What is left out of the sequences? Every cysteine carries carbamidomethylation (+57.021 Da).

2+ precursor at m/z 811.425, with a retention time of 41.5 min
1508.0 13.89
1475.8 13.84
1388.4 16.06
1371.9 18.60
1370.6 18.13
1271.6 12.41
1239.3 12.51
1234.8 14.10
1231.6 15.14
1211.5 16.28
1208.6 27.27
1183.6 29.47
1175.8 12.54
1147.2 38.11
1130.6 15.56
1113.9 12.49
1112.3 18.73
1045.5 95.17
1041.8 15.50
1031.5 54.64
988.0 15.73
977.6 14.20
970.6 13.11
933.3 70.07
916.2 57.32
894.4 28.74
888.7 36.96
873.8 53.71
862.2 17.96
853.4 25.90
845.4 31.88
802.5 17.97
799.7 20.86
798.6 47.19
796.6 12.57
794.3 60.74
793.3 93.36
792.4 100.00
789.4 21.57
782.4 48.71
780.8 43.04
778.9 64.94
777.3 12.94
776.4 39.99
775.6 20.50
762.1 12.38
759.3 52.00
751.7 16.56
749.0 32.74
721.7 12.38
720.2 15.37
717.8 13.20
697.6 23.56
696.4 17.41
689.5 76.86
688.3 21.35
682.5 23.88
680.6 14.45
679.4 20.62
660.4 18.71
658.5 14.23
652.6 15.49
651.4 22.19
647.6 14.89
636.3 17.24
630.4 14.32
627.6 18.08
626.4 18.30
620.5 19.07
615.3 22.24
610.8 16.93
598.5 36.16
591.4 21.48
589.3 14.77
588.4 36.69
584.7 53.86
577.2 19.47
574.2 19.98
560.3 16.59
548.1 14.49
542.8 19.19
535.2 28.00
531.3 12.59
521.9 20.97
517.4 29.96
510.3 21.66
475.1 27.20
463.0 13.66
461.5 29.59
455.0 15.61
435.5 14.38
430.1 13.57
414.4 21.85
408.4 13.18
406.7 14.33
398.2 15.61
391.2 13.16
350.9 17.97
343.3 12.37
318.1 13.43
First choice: VENAYGDAITIQLSK
Chance of being right: 99%
Alternatives: none
Modifications: none; Backbone bonds with an ion: 10 of 14
Explained peaks: 475.1 y4 | 588.4 y5 +I | 689.5 y6 +T | 873.8 y8 +AI | 1045.5 y10 +GD | 1208.6 y11 +Y | 697.6 y13^2 +NA | 762.1 y14^2 +E | 343.3 b3 +VEN | 577.2 b5 +AY | 749.0 b7 +GD | 933.3 b9 +AI | 1475.8 b14 | 560.3 b5-NH3 | 1130.6 b11-NH3 | 1370.6 b13-H2O | 589.3 y5+i

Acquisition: Species: Verticillium longisporum. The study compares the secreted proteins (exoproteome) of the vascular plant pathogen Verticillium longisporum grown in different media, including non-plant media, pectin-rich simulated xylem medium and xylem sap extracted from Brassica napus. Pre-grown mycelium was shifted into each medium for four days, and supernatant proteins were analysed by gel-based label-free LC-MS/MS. The sample: strain: Vl43; material: culture supernatant (exoproteome); medium: simulated xylem medium; time: 4 days in test medium after 4 days pre-culture. The proteins had been digested by trypsin. Spectra from LTQ Orbitrap Velos, fragmentation method CID. Fragment masses are of low resolution, good to about 0.5 m/z.